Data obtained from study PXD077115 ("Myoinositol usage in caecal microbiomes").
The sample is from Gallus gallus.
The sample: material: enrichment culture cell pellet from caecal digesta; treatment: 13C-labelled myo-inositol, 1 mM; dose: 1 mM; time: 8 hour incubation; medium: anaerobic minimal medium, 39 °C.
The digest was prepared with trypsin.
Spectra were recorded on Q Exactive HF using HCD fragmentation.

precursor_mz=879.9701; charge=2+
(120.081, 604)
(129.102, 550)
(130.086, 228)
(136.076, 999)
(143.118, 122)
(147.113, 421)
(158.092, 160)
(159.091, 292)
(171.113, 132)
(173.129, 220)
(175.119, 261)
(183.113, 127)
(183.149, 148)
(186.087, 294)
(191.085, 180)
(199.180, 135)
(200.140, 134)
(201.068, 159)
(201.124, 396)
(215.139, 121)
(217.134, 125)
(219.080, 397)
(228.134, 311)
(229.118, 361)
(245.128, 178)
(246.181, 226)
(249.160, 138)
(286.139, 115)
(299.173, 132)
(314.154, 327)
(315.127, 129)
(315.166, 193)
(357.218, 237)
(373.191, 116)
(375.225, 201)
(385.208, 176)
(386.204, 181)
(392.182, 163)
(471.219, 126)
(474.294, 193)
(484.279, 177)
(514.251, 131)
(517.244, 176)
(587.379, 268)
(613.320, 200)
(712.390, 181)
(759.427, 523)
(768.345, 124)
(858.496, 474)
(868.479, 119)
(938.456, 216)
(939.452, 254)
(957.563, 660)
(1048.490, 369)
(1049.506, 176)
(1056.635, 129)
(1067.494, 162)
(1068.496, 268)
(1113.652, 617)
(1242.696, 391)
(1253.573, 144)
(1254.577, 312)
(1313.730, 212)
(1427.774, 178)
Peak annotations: 129.102 y_1-H2O; 130.086 y_1-NH3; 147.113 y_1; 191.085 a_2; 201.068 b_2-H2O; 219.080 b_2; 246.181 y_2; 286.139 internal EGV; 299.173 internal INA; 314.154 b_3-H2O; 315.166 internal SIN; 357.218 y_3-H2O; 375.225 y_3; 385.208 internal EGVV; 386.204 internal SINA; 474.294 y_4; 517.244 b_5; 587.379 y_5; 759.427 y_7; 858.496 y_8; 957.563 y_9; 1056.635 y_10; 1113.652 y_11; 1242.696 y_12; 1313.730 y_13; 1427.774 y_14
Best match: MSINAEGVVVGDLVEVK
Confidence: 0.99
Monoisotopic mass: 1757.9233 Da | Error: +1.3 ppm | Explained intensity: 47% | Backbone bonds with an ion: 14 of 16 | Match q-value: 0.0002 | Organism: Gallus gallus
Likely co-fragmented peptide: EVYLWEGIQAAC[Carbamidomethyl]YR, 2+, precursor 879.42. Ions: 175.119 y_1; 229.118 b_2; 392.182 b_3; 768.345 y_6; 938.456 y_8; 1067.494 y_9; 1253.573 y_10